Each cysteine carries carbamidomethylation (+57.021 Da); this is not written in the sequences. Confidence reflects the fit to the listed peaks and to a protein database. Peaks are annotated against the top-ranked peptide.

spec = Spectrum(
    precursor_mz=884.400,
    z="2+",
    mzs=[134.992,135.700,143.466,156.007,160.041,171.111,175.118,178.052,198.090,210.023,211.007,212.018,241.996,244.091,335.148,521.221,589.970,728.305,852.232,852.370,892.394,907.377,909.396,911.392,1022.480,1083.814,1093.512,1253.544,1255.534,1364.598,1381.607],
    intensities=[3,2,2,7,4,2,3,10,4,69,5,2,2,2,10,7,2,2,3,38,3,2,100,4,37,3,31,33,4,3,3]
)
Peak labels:
- 909.396: y7
- 852.370: y6
- 1022.480: y8
- 1253.544: y10
- 1093.512: y9
- 335.148: y2
- 521.221: y3
- 1381.607: y11
- 175.118: y1
- 728.305: b7-H2O
- 244.091: int. DQ
- 171.111: b2
Hits:
1. LGTDQCALGPSFWCR: 0.99
Chemical formula: C76H114N22O23S2
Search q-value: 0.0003
Protein: Proactivator polypeptide-like 1 (PSAPL1, Q6NUJ1)
Residues: 477-491
Taxon: Homo sapiens
Termini: one end was not made by the enzyme

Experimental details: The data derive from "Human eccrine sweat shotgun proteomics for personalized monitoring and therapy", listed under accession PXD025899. Sample organism: Homo sapiens. Sample details: material: eccrine sweat; clinical group: healthy. Cleaved with trypsin. MS/MS acquired on Q Exactive Plus. Fragment peaks have been charge-reduced to 1+ wherever their charge could be determined.